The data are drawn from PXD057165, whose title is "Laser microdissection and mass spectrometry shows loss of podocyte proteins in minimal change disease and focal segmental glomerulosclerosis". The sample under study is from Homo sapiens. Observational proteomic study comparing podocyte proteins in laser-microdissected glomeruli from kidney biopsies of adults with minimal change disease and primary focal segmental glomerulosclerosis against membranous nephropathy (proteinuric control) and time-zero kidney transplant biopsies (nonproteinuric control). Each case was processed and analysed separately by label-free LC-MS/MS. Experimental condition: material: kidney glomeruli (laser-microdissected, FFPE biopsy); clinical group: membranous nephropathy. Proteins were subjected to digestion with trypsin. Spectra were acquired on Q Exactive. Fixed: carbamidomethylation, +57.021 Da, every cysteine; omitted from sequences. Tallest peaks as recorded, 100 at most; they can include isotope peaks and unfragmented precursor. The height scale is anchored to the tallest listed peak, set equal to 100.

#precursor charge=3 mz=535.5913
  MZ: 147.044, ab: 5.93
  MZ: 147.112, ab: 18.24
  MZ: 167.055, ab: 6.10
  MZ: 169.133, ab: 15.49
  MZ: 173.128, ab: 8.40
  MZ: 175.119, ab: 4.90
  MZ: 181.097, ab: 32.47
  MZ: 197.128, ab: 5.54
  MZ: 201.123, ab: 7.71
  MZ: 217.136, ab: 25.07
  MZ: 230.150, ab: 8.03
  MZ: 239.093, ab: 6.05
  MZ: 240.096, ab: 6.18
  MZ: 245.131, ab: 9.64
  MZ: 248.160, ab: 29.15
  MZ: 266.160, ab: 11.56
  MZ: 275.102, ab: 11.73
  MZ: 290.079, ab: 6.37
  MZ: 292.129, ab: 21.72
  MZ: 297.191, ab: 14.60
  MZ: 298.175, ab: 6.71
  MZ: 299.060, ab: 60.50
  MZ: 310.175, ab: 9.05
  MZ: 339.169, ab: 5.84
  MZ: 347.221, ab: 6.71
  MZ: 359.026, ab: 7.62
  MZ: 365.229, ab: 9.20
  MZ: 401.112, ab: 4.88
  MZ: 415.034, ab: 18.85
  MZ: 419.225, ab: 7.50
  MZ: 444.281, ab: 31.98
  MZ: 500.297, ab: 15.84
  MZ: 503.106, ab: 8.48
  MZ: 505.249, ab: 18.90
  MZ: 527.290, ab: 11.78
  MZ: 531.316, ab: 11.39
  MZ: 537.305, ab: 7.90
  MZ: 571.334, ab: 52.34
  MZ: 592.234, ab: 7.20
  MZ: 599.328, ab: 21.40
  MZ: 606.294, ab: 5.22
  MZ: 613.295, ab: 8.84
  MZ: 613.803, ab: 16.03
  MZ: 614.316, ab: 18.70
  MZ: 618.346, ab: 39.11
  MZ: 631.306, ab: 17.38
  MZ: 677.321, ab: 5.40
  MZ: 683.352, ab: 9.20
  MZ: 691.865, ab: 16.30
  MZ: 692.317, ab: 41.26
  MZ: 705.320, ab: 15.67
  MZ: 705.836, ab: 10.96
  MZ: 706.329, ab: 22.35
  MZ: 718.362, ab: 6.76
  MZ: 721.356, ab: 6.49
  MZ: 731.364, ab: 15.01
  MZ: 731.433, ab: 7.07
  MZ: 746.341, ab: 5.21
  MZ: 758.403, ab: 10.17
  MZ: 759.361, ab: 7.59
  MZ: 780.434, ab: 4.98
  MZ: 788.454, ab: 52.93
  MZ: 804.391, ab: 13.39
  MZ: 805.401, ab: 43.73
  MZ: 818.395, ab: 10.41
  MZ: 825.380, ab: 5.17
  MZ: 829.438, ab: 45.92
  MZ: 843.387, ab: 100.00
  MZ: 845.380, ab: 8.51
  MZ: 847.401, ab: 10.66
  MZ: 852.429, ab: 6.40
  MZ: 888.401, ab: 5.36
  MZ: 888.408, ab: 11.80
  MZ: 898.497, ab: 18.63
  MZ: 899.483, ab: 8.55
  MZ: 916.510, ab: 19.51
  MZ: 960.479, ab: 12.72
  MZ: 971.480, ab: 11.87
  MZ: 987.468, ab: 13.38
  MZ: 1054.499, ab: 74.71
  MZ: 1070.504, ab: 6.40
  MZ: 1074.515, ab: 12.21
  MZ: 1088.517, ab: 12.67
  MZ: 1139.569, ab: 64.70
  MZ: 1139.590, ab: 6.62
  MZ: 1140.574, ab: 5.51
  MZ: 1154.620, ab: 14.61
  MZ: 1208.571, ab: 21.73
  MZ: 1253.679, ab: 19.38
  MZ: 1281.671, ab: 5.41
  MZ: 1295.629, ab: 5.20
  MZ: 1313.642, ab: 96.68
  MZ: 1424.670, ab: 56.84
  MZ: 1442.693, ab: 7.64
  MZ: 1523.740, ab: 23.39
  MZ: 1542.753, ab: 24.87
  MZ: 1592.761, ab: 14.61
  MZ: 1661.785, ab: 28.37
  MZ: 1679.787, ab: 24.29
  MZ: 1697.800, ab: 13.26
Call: YQSSPAKPDSSFYK
Probability: 0.99
Next best: none in contention
Modifications: none
Chemical formula: C73H105N17O24
Precursor error: +0.1 ppm
Intensity explained: 26%
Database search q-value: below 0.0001
Taxon: Homo sapiens
Peak identities: 147.112 (y1+), 275.102 (b2-NH3+), 292.129 (b2+), 297.191 (internal PAK), 310.175 (y2+), 613.295 (y5-H2O+), 613.803 (y11++), 631.306 (y5+), 721.356 (y13++), 746.341 (y6+), 825.380 (y7-H2O+), 843.387 (y7+), 971.480 (y8+), 1139.569 (y10+), 1140.574 (y10+ iso1), 1295.629 (y12-H2O+), 1313.642 (y12+), 1424.670 (y13-NH3+)